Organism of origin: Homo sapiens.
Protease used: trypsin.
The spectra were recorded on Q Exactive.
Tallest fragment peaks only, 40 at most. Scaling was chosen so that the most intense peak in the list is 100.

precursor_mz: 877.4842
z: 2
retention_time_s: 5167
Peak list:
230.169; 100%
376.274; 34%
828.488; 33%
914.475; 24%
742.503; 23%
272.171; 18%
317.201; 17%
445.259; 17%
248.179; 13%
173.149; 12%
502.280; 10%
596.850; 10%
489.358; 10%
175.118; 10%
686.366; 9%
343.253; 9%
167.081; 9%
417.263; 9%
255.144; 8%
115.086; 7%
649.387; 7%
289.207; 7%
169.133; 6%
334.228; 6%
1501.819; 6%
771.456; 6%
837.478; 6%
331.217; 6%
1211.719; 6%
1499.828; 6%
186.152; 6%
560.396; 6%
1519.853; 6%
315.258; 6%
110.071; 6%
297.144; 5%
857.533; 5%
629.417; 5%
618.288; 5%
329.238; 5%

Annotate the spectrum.
* 230.169 = whole tag
* 376.274 = y1+
* 828.488 = prec-H3PO4++
* 914.475 = b7+
* 742.503 = y5-H3PO4+
* 317.201 = b1+
* 445.259 = b2+
* 502.280 = b3+
* 489.358 = y2+
* 686.366 = b5+
* 417.263 = a2+
* 289.207 = a1+
* 1211.719 = y10-H3PO4+
* 560.396 = y3+
* 857.533 = y6-H3PO4+
* 629.417 = y4-H3PO4+

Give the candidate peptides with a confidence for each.
(+229.16)-SQGPSLDLS(+79.97)ALK(+229.16) (fairly high, 90%)

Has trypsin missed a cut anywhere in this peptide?
No.